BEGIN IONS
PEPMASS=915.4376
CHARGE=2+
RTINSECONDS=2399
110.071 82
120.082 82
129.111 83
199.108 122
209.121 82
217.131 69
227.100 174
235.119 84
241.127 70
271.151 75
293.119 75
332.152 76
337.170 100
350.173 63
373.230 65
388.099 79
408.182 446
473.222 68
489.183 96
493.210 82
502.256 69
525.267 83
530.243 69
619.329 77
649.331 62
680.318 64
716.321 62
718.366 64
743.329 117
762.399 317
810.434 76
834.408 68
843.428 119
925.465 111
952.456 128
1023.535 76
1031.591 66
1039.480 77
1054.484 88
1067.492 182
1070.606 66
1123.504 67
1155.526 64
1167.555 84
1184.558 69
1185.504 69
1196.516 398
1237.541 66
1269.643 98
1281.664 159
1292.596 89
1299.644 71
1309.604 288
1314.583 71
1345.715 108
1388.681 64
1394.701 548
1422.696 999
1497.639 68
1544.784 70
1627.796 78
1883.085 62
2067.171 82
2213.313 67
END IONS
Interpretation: RVFIMDSCDELIPEY - 0.90
Modified residues: none
Precursor error: +12.6 ppm
Neutral mass: 1828.861 Da
Identified fragments: 120.082 [immonium F], 129.111 [a1], 293.119 [y2-H2O], 408.182 [y3], 762.399 [b6], 952.456 [b8], 1039.480 [a9], 1067.492 [b9], 1196.516 [b10], 1292.596 [b11-NH3], 1309.604 [b11], 1314.583 [y11], 1394.701 [a12], 1422.696 [b12]

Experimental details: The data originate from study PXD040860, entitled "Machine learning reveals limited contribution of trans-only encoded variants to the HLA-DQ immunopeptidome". Species: Homo sapiens. Conditions of this sample: run type: fraction series; strain: IHW09063; material: HLA-homozygous B lymphoblastoid cells; medium: RPMI with 15% fetal bovine serum and sodium pyruvate; extract: HLA-DQ-bound peptides (SPVL3 antibody affinity eluate); fraction: RP-HPLC fraction 25. Note that the peptides were measured with no protease digestion. Instrument for these spectra: TripleTOF 5600.